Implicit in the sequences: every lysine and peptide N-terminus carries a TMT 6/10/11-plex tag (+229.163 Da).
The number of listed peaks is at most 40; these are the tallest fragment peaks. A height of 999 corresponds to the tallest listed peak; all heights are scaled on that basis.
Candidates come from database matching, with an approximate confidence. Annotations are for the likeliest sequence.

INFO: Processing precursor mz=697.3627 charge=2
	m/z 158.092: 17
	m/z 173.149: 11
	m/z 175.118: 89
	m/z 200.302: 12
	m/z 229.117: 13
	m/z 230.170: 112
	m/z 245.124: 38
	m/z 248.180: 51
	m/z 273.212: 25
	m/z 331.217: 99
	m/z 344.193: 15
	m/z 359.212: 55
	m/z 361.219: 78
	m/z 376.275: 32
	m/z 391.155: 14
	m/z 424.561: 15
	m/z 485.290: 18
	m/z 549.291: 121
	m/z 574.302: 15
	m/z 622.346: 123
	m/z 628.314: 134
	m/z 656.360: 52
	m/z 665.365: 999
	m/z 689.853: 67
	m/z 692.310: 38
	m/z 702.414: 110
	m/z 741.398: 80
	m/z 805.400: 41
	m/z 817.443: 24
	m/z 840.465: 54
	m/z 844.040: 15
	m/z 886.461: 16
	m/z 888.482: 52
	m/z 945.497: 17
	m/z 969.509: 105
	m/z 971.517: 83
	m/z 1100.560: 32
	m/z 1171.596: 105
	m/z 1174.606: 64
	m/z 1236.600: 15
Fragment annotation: 175.118 -> y1+ +R, 361.219 -> y3+ +VS, 702.414 -> y6+ +IVE, 817.443 -> y7+ +D, 888.482 -> y8+ +A, 359.212 -> b1+ +E, 692.310 -> b4+ +M(+15.99)AD, 805.400 -> b5+ +I, 158.092 -> y1-NH3+, 245.124 -> y2-NH3+, 344.193 -> y3-NH3+, 971.517 -> y9-CH4SO+, 628.314 -> b4-CH4SO+, 741.398 -> b5-CH4SO+, 840.465 -> b6-CH4SO+, 886.461 -> b6-H2O+, 969.509 -> b7-CH4SO+, 331.217 -> a1+, 549.291 -> a3+, 665.365 -> prec-CH4SO++, 230.170 -> intact tag
Putative peptide: EM(+15.99)ADIVEVSR - 99%
Modified residues: oxidation on M2
Molecular formula: C55[13C]4H101N14[15N]O21S
Precursor mass error: -0.9 ppm
Share of listed intensity explained: 77%
Backbone bonds with an ion: 7 of 9
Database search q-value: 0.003
Protein match: Cingulin like 1 (CGNL1, A0A8I3Q4H9)
Protein positions: 950-959
Stretches of unproven order: V6-E7, V8-S9

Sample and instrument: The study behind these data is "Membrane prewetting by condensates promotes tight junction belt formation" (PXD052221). Source species: Canis lupus familiaris. Proteolytic enzyme: trypsin. Measured on Orbitrap Fusion Lumos.